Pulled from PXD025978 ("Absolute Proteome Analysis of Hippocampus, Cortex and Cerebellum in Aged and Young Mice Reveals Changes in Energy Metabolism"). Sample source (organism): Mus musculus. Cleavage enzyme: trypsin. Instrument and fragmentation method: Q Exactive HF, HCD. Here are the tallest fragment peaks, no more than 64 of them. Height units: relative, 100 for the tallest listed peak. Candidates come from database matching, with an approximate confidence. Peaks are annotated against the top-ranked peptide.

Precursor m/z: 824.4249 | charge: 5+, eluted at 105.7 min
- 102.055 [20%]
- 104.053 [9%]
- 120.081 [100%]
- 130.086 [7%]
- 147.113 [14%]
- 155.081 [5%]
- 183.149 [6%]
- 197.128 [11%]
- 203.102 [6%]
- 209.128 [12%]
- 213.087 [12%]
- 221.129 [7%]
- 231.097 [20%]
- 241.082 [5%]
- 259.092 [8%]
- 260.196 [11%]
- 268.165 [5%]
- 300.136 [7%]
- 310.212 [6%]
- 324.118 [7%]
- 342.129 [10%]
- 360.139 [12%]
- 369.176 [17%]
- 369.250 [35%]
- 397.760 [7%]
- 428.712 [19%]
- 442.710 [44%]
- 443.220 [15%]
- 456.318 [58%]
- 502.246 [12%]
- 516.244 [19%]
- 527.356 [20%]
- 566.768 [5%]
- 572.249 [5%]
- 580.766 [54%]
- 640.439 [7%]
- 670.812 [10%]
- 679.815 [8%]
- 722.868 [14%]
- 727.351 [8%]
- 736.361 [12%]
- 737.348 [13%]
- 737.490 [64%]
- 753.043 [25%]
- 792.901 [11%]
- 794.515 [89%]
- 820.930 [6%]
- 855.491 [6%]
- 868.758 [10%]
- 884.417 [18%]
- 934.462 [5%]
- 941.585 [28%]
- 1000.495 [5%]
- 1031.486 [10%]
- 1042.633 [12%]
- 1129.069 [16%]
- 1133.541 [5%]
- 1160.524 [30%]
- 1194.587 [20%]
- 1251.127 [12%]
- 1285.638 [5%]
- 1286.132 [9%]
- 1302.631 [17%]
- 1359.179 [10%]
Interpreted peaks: 120.081 imm F; 794.515 y8; 737.490 y7; 456.318 y4; 580.766 b10^2; 442.710 b8^2; 369.250 y7^2; 1160.524 b10; 941.585 y9; 753.043 b20^3; 102.055 imm E; 527.356 y5; 231.097 int. TE; 1194.587 b21^2; 516.244 b9^2; 884.417 b8; 369.176 b7^2; 1302.631 b23^2; 1129.069 b20^2; 147.113 y1; 737.348 b7; 360.139 int. TEE; 736.361 b13^2; 1042.633 y10; 213.087 int. TE-18; 1251.127 b22^2; 197.128 int. PV; 792.901 b14^2; 260.196 y2; 670.812 b12-18^2; 342.129 int. TEE-18; 1359.179 b24^2; 868.758 b23^3; 1031.486 b9; 104.053 imm M; 727.351 b13-18^2; 259.092 int. EE; 679.815 b12^2; 640.439 y6; 397.760 y8^2; 130.086 y1-17; 203.102 b3-17^2; 310.212 int. PVI; 572.249 b10-17^2; 268.165 int. GPL; 241.082 int. EE-18; 155.081 int. GP; 934.462 b17-17^2
Best match: RHQSGGNFFEPTLLSNVTRDMLCITEETFGPLAPVIK, probability 99%
PTMs: none; Theoretical neutral mass: 4117.0765 Da; Mass error: +2.8 ppm; Explained intensity: 87%; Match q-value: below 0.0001; From protein: Succinate-semialdehyde dehydrogenase, mitochondrial (Aldh5a1, Q8BWF0); Location: 400-436; Species: Mus musculus; Measured neutral mass: 4117.088 Da